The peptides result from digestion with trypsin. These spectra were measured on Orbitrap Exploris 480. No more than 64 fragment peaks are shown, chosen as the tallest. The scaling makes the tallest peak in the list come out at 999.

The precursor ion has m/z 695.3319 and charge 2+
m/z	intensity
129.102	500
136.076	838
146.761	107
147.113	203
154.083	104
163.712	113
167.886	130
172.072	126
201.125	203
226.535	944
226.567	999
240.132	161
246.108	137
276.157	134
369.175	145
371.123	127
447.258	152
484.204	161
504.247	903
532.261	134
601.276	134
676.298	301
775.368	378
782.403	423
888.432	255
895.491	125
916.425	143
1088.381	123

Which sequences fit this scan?
LDDGTIVGDPMEK [99%]

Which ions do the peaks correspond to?
147.113 -> y1; 276.157 -> y2; 504.247 -> y4; 676.298 -> y6; 775.368 -> y7; 129.102 -> y1-H2O; 484.204 -> b5-H2O; 201.125 -> a2; 369.175 -> internal-VGDP

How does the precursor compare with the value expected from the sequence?
From the calculated m/z, 695.3319, an error of -0.1 ppm follows.

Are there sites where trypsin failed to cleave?
None present.

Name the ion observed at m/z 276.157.
For m/z 276.157, the assignment is y2: the last 2 residues (EK), charge 1+.

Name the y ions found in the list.
y1, y2, y4, y6 and y7.